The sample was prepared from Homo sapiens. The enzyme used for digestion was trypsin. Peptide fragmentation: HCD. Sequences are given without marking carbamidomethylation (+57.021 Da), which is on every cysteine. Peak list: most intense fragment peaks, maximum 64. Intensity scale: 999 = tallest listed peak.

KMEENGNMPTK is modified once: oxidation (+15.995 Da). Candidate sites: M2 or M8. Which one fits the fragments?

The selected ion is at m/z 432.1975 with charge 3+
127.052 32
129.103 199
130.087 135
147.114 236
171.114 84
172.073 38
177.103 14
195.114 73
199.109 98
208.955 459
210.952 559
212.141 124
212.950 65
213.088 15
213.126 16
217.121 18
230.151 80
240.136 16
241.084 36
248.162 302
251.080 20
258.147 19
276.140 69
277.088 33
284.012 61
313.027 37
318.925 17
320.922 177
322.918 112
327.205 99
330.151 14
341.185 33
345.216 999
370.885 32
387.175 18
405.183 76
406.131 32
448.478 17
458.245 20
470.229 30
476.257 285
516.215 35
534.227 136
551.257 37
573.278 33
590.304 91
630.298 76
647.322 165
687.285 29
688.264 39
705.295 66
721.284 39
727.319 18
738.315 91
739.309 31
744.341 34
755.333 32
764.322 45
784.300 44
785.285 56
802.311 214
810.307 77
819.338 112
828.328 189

The site that agrees with y4+ at 476.257, b4+ at 534.227 and y6+ at 647.322 is M2 and not M8. M2 is the site: KM(ox)EENGNMPTK.

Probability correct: 0.99
Assigned peaks:
- y1-H2O+, 129.103
- y1-NH3+, 130.087
- y1+, 147.114
- int PT-CO, 171.114
- int NG, 172.073
- int PT, 199.109
- b2-CH4SO+, 212.141
- y2-H2O+, 230.151
- y2+, 248.162
- b2+, 276.140
- int M(ox)E, 277.088
- y3-H2O+, 327.205
- int MPT, 330.151
- b3-CH4SO+, 341.185
- y3+, 345.216
- b3-H2O+, 387.175
- b3+, 405.183
- int M(ox)EE, 406.131
- y4-H2O+, 458.245
- b4-CH4SO+, 470.229
- y4+, 476.257
- b4-H2O+, 516.215
- b4+, 534.227
- y5-NH3+, 573.278
- y5+, 590.304
- y6-NH3+, 630.298
- y6+, 647.322
- b6-H2O+, 687.285
- b6-NH3+, 688.264
- b6+, 705.295
- y7-NH3+, 744.341
- b7-CH4SO+, 755.333
- b7-NH3+, 802.311
- b7+, 819.338